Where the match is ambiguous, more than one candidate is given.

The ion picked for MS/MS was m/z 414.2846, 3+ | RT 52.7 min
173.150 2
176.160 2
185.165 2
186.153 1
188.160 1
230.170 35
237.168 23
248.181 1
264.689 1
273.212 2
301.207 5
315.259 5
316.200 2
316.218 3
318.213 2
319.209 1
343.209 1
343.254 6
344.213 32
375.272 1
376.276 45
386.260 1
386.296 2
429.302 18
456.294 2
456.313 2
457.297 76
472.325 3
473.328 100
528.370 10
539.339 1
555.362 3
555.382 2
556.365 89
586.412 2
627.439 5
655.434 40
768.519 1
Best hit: (+229.16)-NLVVIPK(+229.16) (near certain, 99%)
Chemical formula: C53[13C]8H107N11[15N]2O13; Share of listed intensity explained: 90%; Backbone bonds with an ion: 6 of 6; Protein's organism: Mus musculus; Observed mass: 1239.832 Da; Residues the ladder does not order: none
Peak assignments:
173.150 2 ?
176.160 2 ?
185.165 2 ?
186.153 1 ?
188.160 1 ?
230.170 35 intact tag
237.168 23 y2++
248.181 1 ?
264.689 1 ?
273.212 2 ?
301.207 5 ?
315.259 5 ?
316.200 2 ?
316.218 3 a1+
318.213 2 ?
319.209 1 ?
343.209 1 ?
343.254 6 ?
344.213 32 b1+
375.272 1 ?
376.276 45 y1+
386.260 1 ?
386.296 2 ?
429.302 18 a2+
456.294 2 ?
456.313 2 ?
457.297 76 b2+
472.325 3 ?
473.328 100 y2+
528.370 10 a3+
539.339 1 b3-NH3+
555.362 3 ?
555.382 2 ?
556.365 89 b3+
586.412 2 y3+
627.439 5 a4+
655.434 40 b4+
768.519 1 b5+

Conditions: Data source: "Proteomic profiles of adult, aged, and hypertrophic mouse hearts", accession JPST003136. Sample origin: Mus musculus. The study examines how protein isoform usage in the mouse heart changes with age and with isoproterenol-induced pathological hypertrophy, compared with the fetal gene program. Adult and aged mice of both sexes received saline or isoproterenol by osmotic pump for 7 or 14 days. Left ventricle proteomes were multiplexed with TMT 10-plex. Sample conditions: strain: C57BL/6J; material: heart left ventricle. Proteolytic enzyme: trypsin. How were the spectra acquired? On Q Exactive, using HCD.